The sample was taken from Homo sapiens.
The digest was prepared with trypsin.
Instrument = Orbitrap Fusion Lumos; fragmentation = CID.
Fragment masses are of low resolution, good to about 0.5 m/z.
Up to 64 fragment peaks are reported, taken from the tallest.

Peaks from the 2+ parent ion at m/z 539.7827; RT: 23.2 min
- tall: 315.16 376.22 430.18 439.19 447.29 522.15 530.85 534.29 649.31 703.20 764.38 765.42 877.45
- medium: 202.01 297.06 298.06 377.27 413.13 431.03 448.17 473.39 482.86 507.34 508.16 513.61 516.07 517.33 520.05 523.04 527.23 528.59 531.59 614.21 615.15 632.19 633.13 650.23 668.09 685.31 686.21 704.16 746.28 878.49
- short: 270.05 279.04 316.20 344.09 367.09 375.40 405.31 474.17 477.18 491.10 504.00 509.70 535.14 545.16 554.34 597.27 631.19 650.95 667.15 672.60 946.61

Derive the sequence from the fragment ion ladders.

The precursor appears at m/z 539.7827 with charge 2+; its neutral mass is 1077.551 Da.

y fragments, read from the C-terminus, starting with one water and one proton (19.018):
y1 376.22: +357.20 = K(+229.16)
y2 447.29: +71.07 = A
y3 534.29: +87.00 = S
y4 649.31: +115.02 = D
y5 764.38: +115.07 = D
y6 877.45: +113.07 = L/I
From the final y ion to the full peptide (MH+): 201.11 = tentatively N + S, order unknown

b ions, from the N-terminus, starting at a proton (1.007):
b2 202.01: +201.00 = tentatively N + S, order unknown
b3 315.16: +113.15 = L/I
b4 430.18: +115.02 = D
b5 545.16: +114.98 = D
b6 632.19: +87.03 = S
b7 703.20: +71.01 = A
From the final b ion to the whole peptide (MH+ minus water): 357.35 = K(+229.16)

Result: [gap 201.00]LDDSAK[TMT6plex], incomplete where a mass is shown. L stands for leucine or isoleucine, which have the same mass.

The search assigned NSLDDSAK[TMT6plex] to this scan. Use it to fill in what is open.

NS weighs 201.075, for the gap of 201.00.
Whole peptide: calculated 1077.551 Da, measured 1077.551.

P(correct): 99%
Identified fragments:
530.85 precursor-H2O(2+)
764.38 y5
376.22 y1
447.29 y2
315.16 b3
703.20 b7
649.31 y4
534.29 y3
439.19 y6(2+)
877.45 y6
430.18 b4
765.42 y5+i
632.19 b6
686.21 b7-NH3
685.31 b7-H2O
202.01 b2
448.17 y2+i
650.23 y4+i
482.86 y7(2+)
377.27 y1+i
615.15 b6-NH3
614.21 b6-H2O
297.06 b3-H2O
633.13 b6+i
746.28 y5-H2O
431.03 b4+i
527.23 b5-H2O
413.13 b4-NH3
704.16 b7+i
878.49 y6+i
517.33 y3-NH3
545.16 b5
535.14 y3+i